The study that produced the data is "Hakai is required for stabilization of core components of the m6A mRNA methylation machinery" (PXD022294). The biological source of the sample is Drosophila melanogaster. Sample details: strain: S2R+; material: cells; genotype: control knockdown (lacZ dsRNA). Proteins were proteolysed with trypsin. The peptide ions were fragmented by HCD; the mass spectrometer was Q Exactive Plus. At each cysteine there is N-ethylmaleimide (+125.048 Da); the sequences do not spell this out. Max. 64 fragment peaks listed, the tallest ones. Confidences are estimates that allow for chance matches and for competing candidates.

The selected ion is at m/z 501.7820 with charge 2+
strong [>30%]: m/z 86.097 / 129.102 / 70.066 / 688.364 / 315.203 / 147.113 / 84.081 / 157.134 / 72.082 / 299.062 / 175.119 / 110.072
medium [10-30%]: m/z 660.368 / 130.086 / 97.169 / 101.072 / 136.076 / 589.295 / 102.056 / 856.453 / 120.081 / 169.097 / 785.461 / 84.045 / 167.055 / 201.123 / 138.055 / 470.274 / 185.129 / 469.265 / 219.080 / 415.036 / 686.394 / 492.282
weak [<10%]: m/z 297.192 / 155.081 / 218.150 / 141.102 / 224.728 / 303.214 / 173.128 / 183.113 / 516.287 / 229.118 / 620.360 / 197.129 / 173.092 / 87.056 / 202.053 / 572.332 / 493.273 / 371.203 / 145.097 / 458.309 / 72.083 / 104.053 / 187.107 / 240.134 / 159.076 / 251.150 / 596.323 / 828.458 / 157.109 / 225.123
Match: RVMAMVPAK (0.95)
Chemical formula: C43H79N13O10S2; Backbone bonds with an ion: 4 of 8; Observed mass: 1001.549 Da; Residues whose order the peaks leave open: R1-M5
Peak identities: 70.066 is P immonium | 72.082 is V immonium | 84.081 is K-NH3 immonium | 104.053 is M immonium | 129.102 is y1-H2O | 130.086 is y1-NH3 | 147.113 is y1 | 201.123 is y2-NH3 | 218.150 is y2 | 297.192 is y3-H2O | 315.203 is y3 | 493.273 is prec-NH3^2 | 589.295 is b5 | 660.368 is a6 | 688.364 is b6 | 828.458 is a8 | 856.453 is b8